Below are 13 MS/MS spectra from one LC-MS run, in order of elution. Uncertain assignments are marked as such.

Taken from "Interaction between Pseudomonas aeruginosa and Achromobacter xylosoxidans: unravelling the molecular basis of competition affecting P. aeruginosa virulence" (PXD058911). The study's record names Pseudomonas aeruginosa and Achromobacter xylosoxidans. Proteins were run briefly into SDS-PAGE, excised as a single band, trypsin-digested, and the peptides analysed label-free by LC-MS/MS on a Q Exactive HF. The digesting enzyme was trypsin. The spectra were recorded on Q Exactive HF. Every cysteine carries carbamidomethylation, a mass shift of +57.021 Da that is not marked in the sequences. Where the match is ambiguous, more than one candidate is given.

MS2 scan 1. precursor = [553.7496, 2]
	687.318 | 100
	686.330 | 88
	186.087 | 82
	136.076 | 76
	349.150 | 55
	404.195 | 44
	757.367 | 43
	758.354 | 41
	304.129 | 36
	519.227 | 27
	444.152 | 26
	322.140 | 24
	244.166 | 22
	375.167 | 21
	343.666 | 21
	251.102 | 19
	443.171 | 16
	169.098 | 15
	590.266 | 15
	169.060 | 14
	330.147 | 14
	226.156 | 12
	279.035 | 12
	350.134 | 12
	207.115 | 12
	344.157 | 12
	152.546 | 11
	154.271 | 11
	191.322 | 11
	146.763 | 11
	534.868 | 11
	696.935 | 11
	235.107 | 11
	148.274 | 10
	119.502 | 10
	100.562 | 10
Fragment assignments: nothing assigned
Best candidate: none found

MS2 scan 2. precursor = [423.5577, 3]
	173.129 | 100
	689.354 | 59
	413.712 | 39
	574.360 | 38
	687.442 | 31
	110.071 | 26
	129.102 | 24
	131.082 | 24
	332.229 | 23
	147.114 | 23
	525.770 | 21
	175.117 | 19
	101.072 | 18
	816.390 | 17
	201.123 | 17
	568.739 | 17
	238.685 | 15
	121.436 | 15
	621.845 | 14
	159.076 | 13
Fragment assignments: nothing assigned
Best candidate: unknown

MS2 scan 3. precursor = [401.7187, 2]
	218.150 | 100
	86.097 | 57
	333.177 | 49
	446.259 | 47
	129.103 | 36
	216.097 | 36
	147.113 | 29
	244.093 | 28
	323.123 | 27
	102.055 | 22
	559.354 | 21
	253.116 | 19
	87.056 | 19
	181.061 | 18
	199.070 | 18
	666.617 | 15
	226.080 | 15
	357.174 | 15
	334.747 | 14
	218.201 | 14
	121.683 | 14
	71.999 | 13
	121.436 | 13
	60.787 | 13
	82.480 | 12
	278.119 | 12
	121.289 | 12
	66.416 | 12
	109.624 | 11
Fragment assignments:
  218.150 y2
  86.097 imm(L/I)
  333.177 y3
  446.259 y4
  129.103 y1-H2O
  216.097 a2
  147.113 y1
  244.093 b2
  102.055 imm(E)
  87.056 a1
  226.080 b2-H2O
  357.174 b3
Best candidate: NELIDAK
Match confidence: 0.80
Next best: none

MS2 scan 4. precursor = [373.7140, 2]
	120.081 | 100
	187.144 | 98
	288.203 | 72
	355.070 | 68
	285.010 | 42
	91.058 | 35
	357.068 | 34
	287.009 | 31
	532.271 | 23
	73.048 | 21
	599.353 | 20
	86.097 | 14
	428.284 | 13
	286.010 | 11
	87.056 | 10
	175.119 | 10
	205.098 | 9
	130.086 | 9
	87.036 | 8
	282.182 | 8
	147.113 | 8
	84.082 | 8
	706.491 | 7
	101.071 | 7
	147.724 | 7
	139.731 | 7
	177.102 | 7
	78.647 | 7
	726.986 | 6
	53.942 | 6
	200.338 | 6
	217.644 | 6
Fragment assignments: nothing assigned
Best candidate: no peptide assigned

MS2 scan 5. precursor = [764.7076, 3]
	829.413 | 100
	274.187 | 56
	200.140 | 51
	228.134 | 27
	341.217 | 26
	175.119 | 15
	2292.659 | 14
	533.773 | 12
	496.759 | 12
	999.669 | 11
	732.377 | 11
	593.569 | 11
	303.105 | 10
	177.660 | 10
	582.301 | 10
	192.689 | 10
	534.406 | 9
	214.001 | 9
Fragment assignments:
  829.413 y8
  274.187 y2
  200.140 a2
  228.134 b2
  341.217 b3
  175.119 y1
Best candidate: NLLTTM[Oxidation]RNEM[Oxidation]VQPGQGTDVR
Match confidence: 0.90
Next best: none
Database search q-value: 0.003

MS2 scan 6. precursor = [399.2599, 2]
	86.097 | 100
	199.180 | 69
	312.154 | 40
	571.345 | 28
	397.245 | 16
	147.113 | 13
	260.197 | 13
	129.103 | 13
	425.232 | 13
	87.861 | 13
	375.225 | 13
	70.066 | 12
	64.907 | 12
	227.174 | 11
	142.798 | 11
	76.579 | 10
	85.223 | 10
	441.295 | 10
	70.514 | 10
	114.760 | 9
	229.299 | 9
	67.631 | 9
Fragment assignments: nothing assigned
Best candidate: no reliable match

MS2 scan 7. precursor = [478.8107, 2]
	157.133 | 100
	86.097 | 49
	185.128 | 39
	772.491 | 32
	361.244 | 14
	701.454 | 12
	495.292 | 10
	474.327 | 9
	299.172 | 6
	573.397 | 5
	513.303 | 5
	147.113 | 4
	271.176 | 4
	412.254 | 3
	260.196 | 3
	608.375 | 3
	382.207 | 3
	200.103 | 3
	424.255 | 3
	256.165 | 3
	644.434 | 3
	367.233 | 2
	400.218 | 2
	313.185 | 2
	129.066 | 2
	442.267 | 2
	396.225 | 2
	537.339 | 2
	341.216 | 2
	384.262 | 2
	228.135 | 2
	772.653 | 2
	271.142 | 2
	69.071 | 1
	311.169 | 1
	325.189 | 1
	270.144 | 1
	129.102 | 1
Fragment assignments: nothing assigned
Best candidate: no peptide assigned

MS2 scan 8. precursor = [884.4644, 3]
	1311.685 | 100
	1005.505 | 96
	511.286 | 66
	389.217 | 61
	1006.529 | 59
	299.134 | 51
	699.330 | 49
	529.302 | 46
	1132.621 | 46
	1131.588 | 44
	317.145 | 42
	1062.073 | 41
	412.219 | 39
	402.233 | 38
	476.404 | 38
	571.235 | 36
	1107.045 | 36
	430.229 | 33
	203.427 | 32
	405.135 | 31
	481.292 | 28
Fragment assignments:
  1311.685 y13
  1005.505 y20++
  511.286 b6-H2O
  389.217 y4
  299.134 b4-H2O
  529.302 b6
  317.145 b4
  1062.073 y21++
  412.219 b5-H2O
  402.233 a5
  571.235 int. PDSAAE
  430.229 b5
Best candidate: TASGIVIPDSAAEKPEQGEVLAVGQGK
Match confidence: 0.60
Next best: none

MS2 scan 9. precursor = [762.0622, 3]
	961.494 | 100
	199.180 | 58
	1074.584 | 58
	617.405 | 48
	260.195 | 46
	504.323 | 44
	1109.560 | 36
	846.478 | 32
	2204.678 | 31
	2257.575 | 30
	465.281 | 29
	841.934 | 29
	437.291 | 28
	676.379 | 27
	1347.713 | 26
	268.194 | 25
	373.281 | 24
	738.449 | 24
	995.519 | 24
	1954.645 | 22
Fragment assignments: nothing assigned
Best candidate: no reliable match
Part of the spectrum fits: IITHPNFNGNTLDNDIMLIK, 3+, precursor 761.73. Ions: y2 260.195, y3 373.281, b4 465.281, y4 504.323, y5 617.405, b6 676.379, y7 846.478, y9 1074.584

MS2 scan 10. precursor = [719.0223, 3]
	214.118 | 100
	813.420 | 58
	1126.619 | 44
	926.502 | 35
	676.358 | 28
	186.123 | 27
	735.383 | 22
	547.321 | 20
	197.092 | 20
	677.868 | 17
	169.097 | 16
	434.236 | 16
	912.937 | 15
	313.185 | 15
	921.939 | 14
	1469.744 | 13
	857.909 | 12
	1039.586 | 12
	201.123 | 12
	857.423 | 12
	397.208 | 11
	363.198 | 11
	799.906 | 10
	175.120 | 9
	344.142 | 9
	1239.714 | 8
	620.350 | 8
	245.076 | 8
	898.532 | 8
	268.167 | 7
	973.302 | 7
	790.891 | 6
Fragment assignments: nothing assigned
Best candidate: unknown

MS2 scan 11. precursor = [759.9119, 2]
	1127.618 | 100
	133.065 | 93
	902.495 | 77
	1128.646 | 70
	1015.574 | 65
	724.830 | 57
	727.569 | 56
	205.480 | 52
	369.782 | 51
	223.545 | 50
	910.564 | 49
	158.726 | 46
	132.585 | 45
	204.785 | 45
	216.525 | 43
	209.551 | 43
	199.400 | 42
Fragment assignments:
  902.495 y8
  1128.646 y10
  1015.574 y9
Best candidate: FAGDLLAVVDTLER
Match confidence: 0.60
Next best: none

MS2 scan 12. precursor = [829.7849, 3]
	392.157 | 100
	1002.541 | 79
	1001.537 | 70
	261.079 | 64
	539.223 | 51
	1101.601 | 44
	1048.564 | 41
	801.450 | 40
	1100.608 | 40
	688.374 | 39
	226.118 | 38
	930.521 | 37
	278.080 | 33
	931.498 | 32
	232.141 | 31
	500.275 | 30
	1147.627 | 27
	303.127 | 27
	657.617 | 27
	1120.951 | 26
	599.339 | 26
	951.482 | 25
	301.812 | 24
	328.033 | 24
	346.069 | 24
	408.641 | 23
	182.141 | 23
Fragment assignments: nothing assigned
Best candidate: unassigned

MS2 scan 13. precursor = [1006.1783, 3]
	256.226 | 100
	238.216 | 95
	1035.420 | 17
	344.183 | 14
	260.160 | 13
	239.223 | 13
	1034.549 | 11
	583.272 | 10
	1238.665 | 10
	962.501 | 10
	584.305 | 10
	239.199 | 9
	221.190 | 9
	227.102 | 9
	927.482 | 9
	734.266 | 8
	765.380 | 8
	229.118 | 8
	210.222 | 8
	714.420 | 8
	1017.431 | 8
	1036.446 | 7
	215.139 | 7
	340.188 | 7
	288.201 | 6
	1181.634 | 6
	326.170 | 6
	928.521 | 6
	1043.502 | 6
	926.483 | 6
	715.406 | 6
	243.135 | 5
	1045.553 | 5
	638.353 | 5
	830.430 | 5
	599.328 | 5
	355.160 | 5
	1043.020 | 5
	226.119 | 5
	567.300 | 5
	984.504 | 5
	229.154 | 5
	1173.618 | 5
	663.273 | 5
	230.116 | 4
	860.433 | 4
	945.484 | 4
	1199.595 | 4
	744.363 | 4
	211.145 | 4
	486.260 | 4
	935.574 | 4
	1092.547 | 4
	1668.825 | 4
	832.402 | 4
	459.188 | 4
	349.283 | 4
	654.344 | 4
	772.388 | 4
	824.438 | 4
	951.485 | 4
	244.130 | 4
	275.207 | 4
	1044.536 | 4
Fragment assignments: nothing assigned
Best candidate: no reliable match